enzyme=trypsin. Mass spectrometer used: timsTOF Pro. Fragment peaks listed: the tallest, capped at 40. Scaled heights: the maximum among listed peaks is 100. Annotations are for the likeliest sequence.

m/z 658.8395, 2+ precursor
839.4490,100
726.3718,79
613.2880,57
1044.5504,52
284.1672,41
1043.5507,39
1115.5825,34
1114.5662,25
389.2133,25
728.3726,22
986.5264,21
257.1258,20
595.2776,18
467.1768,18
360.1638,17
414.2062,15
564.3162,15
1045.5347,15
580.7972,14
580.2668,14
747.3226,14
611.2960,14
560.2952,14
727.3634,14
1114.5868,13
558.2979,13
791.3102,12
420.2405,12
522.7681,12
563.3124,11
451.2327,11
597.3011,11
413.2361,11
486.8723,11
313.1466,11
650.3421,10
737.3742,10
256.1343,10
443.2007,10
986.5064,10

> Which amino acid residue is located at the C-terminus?
Lysine [K].

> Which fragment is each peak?
284.1672,y2
313.1466,b4-H2O
389.2133,internal AGFI
420.2405,y7^2+
595.2776,y5-H2O
613.2880,y5
650.3421,parent-NH3^2+
726.3718,y6
839.4490,y7
986.5264,y8
1043.5507,y9
1114.5868,y10

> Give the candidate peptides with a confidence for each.
* TTAGFIIEAEHK [high]

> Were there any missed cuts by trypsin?
Count: 0.